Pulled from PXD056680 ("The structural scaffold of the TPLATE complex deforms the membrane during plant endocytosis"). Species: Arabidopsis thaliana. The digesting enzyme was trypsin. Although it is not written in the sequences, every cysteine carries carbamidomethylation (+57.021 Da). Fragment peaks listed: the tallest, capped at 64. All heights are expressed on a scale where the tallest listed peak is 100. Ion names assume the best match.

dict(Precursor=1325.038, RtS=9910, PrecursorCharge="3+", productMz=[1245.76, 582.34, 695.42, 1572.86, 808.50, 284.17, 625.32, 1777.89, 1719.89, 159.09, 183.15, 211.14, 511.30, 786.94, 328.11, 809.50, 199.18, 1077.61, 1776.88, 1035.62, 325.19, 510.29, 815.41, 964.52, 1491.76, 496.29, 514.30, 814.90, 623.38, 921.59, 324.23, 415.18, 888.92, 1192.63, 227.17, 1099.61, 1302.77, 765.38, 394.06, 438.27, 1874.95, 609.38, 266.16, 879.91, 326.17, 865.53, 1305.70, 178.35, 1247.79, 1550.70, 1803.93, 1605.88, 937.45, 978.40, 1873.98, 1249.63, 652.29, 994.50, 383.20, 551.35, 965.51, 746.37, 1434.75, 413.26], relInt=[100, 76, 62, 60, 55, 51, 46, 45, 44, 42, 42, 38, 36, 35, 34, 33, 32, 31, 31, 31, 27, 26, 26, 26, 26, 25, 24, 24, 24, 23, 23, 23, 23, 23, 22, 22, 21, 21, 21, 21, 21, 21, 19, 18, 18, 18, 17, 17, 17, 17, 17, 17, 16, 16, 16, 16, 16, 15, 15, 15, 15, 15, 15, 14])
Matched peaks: no assignments
Sequence: no peptide assigned
Neutral mass: 3972.092 Da